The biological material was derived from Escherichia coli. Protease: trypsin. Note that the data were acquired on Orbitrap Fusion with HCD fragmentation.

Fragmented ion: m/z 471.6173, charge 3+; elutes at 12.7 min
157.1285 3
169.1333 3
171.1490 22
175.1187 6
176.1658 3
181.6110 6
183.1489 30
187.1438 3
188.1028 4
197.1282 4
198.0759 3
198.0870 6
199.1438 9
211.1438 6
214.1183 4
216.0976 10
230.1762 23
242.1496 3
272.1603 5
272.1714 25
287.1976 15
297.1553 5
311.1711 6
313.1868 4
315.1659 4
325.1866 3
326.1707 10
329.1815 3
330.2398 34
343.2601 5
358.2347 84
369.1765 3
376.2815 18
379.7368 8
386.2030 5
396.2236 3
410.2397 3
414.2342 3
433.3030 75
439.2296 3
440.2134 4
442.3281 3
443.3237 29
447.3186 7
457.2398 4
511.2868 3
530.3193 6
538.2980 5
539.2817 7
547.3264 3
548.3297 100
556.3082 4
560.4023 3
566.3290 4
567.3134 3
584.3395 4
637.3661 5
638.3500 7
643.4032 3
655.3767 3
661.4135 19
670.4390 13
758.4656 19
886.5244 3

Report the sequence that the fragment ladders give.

Taking the precursor at m/z 471.6173 with its charge of 3+, we get a neutral mass of 1411.830 Da.

Here is the y series, read from the C-terminus and starting from water plus a proton (19.018):
y1 376.2815: +357.2637 = K(+229.16)
y2 433.3030: +57.0215 = G
y3 548.3297: +115.0267 = D
y4 661.4135: +113.0838 = L/I
y5 758.4656: +97.0521 = P
y? 886.5244: +128.0588 = maybe Q, or A + G; order not shown
Delta mass, final y ion to intact peptide (MH+): 526.31 = a gap, left open

With a proton (1.007) as the starting point, the b ladder from the N-terminus reads:
b2 199.1438: +198.1365 = maybe V + V
b3 313.1868: +114.0430 = N
b4 414.2342: +101.0474 = T
b6 584.3395: +170.1053 = maybe A + V, or G + L/I; order not shown
b7 655.3767: +71.0372 = A

Between the cleavages of b 414.2342 and y 886.5244, by the precursor mass: 113.09 = L/I
Between the cleavages of b 584.3395 and y 886.5244, by the precursor mass: 57.02 = G

Together the steps give (198.1365 Da)NTLGAPLDGK(tmt), with each open stretch written as its mass. Leu and Ile weigh the same, so both are written L.

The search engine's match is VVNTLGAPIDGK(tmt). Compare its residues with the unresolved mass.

- VV: calculated 198.137, observed 198.1365
The whole peptide comes to 1411.824 Da, against 1411.830 measured.

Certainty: high
Peaks accounted for: 171.1490 a2, 183.1489 PI-CO internal, 188.1028 NT-CO internal, 198.0870 NT-H2O internal, 199.1438 b2, 211.1438 PI internal, 214.1183 VN internal, 216.0976 NT internal, 242.1496 LGA internal, 272.1603 TLG internal, 297.1553 VNT-H2O internal, 311.1711 NTL-H2O internal, 313.1868 b3, 315.1659 VNT internal, 326.1707 PID internal, 329.1815 NTL internal, 376.2815 y1, 379.7368 y5²⁺, 386.2030 NTLG internal, 396.2236 b4-H2O, 414.2342 b4, 433.3030 y2, 530.3193 y3-H2O, 548.3297 y3, 566.3290 b6-H2O, 567.3134 b6-NH3, 584.3395 b6, 637.3661 b7-H2O, 638.3500 b7-NH3, 643.4032 y4-H2O, 655.3767 b7, 661.4135 y4, 758.4656 y5, 886.5244 y7